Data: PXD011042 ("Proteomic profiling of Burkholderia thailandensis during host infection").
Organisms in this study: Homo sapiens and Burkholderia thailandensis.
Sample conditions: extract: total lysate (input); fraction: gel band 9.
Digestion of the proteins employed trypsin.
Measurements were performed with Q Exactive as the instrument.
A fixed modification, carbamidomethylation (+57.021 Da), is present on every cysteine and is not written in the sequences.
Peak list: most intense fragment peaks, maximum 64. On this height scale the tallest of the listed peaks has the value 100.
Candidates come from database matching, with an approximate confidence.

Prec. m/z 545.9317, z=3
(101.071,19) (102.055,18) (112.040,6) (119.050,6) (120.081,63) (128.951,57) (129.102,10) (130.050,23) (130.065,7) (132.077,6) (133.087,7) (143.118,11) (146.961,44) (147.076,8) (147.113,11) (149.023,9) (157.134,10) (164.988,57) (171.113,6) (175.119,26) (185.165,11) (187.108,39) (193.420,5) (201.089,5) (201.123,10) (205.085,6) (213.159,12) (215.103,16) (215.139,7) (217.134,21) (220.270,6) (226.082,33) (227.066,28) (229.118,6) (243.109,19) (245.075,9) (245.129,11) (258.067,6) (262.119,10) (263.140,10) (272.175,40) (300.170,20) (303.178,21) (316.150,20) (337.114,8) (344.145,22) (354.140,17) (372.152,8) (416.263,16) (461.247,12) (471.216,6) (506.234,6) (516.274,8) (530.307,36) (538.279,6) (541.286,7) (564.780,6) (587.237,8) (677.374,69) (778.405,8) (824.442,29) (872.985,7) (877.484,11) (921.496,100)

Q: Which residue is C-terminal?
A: Arginine, symbol R.

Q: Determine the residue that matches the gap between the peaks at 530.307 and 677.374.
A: A gap of 147.067 fits phenylalanine (F), residue mass 147.068.

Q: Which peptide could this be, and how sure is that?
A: [Acetyl]-SDVENQPFFNIQR (prob. 0.99)

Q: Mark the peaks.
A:
175.119 y1
303.178 y2
416.263 y3
530.307 y4
677.374 y5
824.442 y6
921.496 y7
461.247 y7^2
130.050 b1
245.075 b2
344.145 b3
587.237 b5
227.066 b2-18
102.055 a1
316.150 a3
187.108 int. DV-28
201.123 int. VE-28
215.103 int. DV
217.134 int. PF-28
229.118 int. VE
243.109 int. NQ
245.129 int. PF
262.119 int. FN
354.140 int. ENQ-18
372.152 int. ENQ
101.071 Q immonium
120.081 F immonium

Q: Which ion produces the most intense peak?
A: The ion observed at m/z 921.496 is y7. It represents the last 7 residues (PFFNIQR), charge 1+.

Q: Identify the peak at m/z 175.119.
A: Ion: y1. m/z: 175.119. Corresponds to the last residue (R), charge 1+.

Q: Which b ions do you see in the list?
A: b1, b2, b3 and b5.

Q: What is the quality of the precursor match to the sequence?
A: Compared with the calculated m/z (545.9302), the error amounts to +2.7 ppm.